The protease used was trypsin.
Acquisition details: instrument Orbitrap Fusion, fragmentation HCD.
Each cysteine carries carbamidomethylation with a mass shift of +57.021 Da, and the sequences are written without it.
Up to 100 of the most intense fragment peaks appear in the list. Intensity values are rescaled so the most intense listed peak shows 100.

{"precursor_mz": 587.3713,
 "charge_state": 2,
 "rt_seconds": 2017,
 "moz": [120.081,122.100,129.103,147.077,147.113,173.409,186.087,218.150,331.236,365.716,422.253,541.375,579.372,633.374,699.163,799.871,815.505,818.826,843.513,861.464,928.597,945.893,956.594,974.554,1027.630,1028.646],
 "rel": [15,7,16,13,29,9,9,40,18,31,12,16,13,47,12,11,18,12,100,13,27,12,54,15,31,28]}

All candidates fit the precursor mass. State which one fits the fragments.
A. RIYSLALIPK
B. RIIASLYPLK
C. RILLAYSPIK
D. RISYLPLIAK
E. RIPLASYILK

Answer: D, RISYLPLIAK.

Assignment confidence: confident, 99%
Assignments: {"y(1)-H2O": 129.10, "y(1)": 147.11, "y(2)": 218.15, "y(3)": 331.24, "b(6)^2+": 365.72, "b(7)^2+": 422.25, "y(5)": 541.38, "b(5)": 633.37, "b(7)": 843.51, "a(8)": 928.60, "b(8)": 956.59, "b(9)": 1027.63}